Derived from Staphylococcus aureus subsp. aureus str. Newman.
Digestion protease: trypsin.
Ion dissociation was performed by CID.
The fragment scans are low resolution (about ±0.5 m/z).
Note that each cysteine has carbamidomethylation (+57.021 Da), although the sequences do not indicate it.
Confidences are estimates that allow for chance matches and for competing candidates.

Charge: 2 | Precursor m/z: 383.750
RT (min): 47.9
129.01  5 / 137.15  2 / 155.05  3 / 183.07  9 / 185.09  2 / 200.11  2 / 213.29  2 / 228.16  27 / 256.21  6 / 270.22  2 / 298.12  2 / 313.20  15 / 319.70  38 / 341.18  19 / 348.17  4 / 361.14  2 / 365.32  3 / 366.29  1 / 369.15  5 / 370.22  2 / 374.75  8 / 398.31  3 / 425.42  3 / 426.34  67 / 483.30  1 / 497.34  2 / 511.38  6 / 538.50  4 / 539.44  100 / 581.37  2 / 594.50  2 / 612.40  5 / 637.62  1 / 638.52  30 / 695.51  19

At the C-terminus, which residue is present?
Lysine, K.

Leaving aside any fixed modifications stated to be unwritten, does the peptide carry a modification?
Yes. To be listed: a heavy SILAC label on K8.

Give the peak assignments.
155.05 [y1 +K[+8.0142]], 256.21 [y2 +T], 369.15 [y3 +L], 426.34 [y4 +G], 539.44 [y5 +I], 638.52 [y6 +V], 319.70 [y6^2+], 695.51 [y7 +G], 348.17 [y7^2+], 129.01 [b2 +AG], 228.16 [b3 +V], 341.18 [b4 +I], 398.31 [b5 +G], 511.38 [b6 +L], 612.40 [b7 +T], 313.20 [a4], 374.75 [p-H2O^2+], 370.22 [y3 13C]

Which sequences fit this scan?
#1 AGVIGLTK[+8.0142] (very strong)

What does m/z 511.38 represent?
The m/z 511.38 peak is b6, meaning the first 6 residues (AGVIGL), charge 1+.

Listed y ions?
y1, y2, y3, y4, y5, y6 and y7.

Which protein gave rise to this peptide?
3-oxoacyl-[acyl-carrier-protein] reductase FabG (fabG, P0A0H9), residues 159 to 166.

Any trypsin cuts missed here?
None were missed.